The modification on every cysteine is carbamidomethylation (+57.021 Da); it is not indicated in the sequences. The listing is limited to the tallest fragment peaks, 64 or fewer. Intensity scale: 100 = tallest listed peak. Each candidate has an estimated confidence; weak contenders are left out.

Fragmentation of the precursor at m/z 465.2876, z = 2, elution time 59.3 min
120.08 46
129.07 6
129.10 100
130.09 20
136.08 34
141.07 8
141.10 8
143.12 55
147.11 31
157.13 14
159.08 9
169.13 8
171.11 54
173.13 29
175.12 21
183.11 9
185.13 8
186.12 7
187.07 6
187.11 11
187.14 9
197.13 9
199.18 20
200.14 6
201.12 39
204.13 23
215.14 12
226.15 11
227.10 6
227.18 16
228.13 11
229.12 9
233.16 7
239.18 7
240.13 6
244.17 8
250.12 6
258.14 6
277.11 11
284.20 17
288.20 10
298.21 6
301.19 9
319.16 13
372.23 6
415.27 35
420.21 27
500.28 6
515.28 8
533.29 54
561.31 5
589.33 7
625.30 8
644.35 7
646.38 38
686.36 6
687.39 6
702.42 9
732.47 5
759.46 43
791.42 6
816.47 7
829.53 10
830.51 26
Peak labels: {"147.11": "y1", "204.13": "y2", "319.16": "y3", "420.21": "y4", "533.29": "y5", "646.38": "y6", "759.46": "y7", "830.51": "y8", "171.11": "b2", "284.20": "b3", "129.10": "y1-H2O", "130.09": "y1-NH3", "186.12": "y2-H2O", "187.11": "y2-NH3", "515.28": "y5-H2O", "258.14": "y5-H2O++", "143.12": "a2", "298.21": "internal-ALL"}
Putative peptide: VALLLTDGK, 98%
Monoisotopic mass: 928.5593 Da
Precursor mass error: +1.4 ppm
Measured neutral mass: 928.561 Da

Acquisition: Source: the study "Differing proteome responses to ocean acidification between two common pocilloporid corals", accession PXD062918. Organism of origin: Stylophora pistillata. Cleavage enzyme: trypsin. The peptide ions were fragmented by HCD.